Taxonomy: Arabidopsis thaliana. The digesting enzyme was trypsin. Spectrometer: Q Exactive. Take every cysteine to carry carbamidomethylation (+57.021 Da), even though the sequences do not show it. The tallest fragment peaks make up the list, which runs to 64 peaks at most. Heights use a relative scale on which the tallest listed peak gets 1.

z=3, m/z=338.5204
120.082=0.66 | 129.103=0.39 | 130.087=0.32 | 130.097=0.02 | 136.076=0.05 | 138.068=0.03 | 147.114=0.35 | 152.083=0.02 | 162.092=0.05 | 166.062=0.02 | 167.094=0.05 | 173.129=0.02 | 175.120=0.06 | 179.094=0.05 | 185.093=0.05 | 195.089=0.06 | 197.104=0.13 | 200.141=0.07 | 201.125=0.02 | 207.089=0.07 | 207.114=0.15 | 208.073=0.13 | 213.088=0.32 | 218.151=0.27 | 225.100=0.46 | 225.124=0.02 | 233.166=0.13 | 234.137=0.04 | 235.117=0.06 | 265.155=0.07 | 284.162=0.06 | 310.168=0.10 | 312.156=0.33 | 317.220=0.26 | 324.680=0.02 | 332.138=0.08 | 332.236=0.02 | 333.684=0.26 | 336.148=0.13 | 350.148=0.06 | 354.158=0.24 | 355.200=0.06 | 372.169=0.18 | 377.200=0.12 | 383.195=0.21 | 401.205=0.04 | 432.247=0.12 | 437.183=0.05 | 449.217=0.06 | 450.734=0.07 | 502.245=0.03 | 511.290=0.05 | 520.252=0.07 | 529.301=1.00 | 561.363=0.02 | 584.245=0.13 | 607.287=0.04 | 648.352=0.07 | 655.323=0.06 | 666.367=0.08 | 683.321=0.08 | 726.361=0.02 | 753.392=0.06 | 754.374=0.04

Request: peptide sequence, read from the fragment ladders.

At charge 3+, a precursor m/z of 338.5204 gives a neutral mass of 1012.539 Da.

y ladder, starting at 19.018 for water plus a proton, read from the C-terminus:
y1 147.114: +128.096 = K
y2 218.151: +71.037 = A
y3 317.220: +99.069 = V
y4 432.247: +115.027 = D
y5 529.301: +97.054 = P
y6 666.367: +137.066 = H
y7 753.392: +87.025 = S
Step from the final y ion to the whole peptide (MH+): 260.15 = a gap that fits F + L/I (order open)

Combined: [260.15]SHPDVAK. These steps give only the mass of each gap.

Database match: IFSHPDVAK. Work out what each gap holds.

The gap of 260.15 is IF, calculated 260.152.
Its calculated mass is 1012.534 Da, and the precursor gives 1012.539.

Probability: 99%
Identified fragments: 120.082 imm. F, 129.103 y1-18, 130.087 y1-17, 147.114 y1, 185.093 internal-PD-28, 197.104 internal-SH-28, 200.141 y2-18, 201.125 y2-17, 207.089 internal-SH-18, 213.088 internal-PD, 218.151 y2, 225.100 internal-SH, 233.166 a2, 265.155 y5(2+), 312.156 internal-PDV, 317.220 y3, 324.680 y6-18(2+), 333.684 y6(2+), 350.148 internal-HPD, 354.158 internal-FSH-18, 372.169 internal-FSH, 377.200 y7(2+), 383.195 internal-PDVA, 432.247 y4, 437.183 internal-SHPD, 449.217 internal-HPDV, 450.734 y8(2+), 511.290 y5-18, 529.301 y5, 648.352 y6-18, 666.367 y6, 753.392 y7